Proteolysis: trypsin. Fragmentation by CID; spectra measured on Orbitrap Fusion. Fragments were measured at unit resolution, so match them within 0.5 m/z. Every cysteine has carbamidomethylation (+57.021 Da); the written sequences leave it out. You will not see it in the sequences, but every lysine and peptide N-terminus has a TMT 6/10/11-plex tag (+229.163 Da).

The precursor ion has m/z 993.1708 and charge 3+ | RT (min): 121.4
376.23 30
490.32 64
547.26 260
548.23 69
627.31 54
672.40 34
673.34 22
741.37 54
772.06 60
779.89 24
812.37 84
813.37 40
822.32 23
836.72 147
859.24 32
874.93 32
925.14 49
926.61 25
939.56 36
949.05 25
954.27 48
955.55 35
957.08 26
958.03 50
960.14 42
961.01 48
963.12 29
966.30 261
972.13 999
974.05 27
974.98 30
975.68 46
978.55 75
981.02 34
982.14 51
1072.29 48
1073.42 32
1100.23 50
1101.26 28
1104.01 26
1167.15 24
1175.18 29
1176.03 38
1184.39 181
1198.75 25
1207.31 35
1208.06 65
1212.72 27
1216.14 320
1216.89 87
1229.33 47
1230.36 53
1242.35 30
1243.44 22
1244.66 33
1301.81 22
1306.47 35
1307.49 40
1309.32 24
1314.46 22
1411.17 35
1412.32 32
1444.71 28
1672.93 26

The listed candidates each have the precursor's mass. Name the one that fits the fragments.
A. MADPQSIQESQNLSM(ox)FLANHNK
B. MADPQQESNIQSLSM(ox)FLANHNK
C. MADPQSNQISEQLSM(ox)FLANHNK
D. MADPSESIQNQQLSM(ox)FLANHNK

A.

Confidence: 0.99
Annotation:
972.13: b7
1216.14: y19 2+
547.26: b3
836.72: b13 2+
812.37: y5
548.23: b3 isotope
772.06: b5
627.31: y3
1100.23: b8
954.27: b7-H2O
1229.33: b9
813.37: y5 isotope
1176.03: b19 2+
1306.47: y9
859.24: b6
874.93: y13 2+
1101.26: b8 isotope